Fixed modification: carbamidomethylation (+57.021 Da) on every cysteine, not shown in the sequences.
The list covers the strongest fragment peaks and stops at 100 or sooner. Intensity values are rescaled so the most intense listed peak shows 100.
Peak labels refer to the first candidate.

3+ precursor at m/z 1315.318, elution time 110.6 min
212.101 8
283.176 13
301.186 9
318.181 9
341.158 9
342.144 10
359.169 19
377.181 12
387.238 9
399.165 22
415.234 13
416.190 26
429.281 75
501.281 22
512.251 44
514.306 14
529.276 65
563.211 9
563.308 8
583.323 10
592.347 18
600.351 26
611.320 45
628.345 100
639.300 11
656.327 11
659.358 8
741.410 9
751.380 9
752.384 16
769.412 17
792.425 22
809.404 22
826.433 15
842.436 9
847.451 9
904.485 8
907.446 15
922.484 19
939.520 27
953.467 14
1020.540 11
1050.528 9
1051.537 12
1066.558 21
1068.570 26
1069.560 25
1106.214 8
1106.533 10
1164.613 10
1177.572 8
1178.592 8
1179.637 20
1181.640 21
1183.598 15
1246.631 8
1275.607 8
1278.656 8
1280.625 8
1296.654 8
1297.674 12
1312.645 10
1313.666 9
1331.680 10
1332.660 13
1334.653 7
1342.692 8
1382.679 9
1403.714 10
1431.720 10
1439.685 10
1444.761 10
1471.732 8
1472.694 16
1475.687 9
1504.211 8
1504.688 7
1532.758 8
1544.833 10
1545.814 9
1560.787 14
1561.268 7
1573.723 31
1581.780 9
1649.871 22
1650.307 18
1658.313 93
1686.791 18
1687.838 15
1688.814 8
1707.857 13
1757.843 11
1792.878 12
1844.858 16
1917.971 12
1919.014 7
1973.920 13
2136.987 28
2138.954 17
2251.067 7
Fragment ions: [(429.281, "y4"), (592.347, "y5"), (792.425, "y7"), (907.446, "y8"), (1020.540, "y9"), (1183.598, "y10"), (1312.645, "y11"), (1472.694, "y12"), (1573.723, "y13"), (1686.791, "y14"), (1757.843, "y15"), (1844.858, "y16"), (1973.920, "y17"), (2136.987, "y18"), (1658.313, "y29^2"), (1707.857, "y30^2"), (1792.878, "y32^2"), (212.101, "b2"), (359.169, "b3"), (416.190, "b4"), (529.276, "b5"), (628.345, "b6"), (341.158, "b3-18"), (342.144, "b3-17"), (399.165, "b4-17"), (512.251, "b5-17"), (611.320, "b6-17"), (501.281, "a5"), (600.351, "a6"), (283.176, "internal PGK"), (318.181, "internal FGL"), (415.234, "internal PFGL")]
Candidates, best first:
1. NPFGLVPVLENSQGQLIYESAITCEYLDEAYPGKK via the M+1 peak, 70%
2. NPFGLVPVLEN[+0.9840]SQGQLIYESAITCEYLDEAYPGKK, 10%
Measured neutral mass: 3942.932 Da (M+1 peak)

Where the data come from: Biological source: Homo sapiens. The sample: strain: NB4; material: cells; medium: RPMI-1640; method: label-free nanoLC-MS/MS, Q Exactive, Top10 HCD. The protease used was trypsin. Fragmentation type: HCD.